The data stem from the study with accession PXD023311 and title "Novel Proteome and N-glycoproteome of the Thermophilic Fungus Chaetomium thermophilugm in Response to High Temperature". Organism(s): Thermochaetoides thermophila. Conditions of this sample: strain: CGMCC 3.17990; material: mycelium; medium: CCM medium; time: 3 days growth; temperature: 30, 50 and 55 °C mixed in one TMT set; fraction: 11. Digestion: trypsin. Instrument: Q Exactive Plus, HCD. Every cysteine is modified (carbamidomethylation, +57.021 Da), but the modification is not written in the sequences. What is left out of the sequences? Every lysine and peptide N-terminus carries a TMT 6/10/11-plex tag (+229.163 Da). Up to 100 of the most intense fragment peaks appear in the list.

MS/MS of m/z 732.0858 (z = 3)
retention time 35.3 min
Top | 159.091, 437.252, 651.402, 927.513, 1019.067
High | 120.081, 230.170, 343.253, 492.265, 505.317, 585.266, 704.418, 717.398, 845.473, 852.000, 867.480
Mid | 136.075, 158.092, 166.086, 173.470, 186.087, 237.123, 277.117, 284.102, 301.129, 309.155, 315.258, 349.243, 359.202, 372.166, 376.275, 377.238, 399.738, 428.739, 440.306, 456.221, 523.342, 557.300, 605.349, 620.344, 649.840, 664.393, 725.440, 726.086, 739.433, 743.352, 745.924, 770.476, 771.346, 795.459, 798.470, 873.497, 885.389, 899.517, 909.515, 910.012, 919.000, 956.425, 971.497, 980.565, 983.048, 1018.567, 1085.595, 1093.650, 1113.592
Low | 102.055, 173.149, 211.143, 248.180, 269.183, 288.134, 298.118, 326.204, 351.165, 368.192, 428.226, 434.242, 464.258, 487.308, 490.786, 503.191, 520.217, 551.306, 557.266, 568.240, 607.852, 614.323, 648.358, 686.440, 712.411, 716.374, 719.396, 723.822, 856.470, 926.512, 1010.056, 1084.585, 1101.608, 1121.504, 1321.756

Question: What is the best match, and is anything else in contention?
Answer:
1. FDLVYLILDRPDEK [confident]

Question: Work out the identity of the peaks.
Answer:
- 376.28: y1
- 505.32: y2
- 620.34: y3
- 717.40: y4
- 359.20: y4²⁺
- 873.50: y5
- 437.25: y5²⁺
- 1101.61: y7
- 551.31: y7²⁺
- 607.85: y8²⁺
- 664.39: y9²⁺
- 745.92: y10²⁺
- 795.46: y11²⁺
- 852.00: y12²⁺
- 909.52: y13²⁺
- 377.24: b1
- 492.27: b2
- 605.35: b3
- 704.42: b4
- 867.48: b5
- 980.57: b6
- 1093.65: b7
- 1321.76: b9
- 739.43: b10²⁺
- 845.47: b12²⁺
- 487.31: y2-H2O
- 856.47: y5-NH3
- 428.74: y5-NH3²⁺
- 971.50: y6-NH3
- 1084.59: y7-NH3
- 349.24: a1
- 726.09: precursor-H2O³⁺
- 102.06: E immonium
- 120.08: F immonium
- 136.08: Y immonium
- 230.17: intact tag
- 910.01: y13²⁺+i

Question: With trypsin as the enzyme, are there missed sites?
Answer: None present.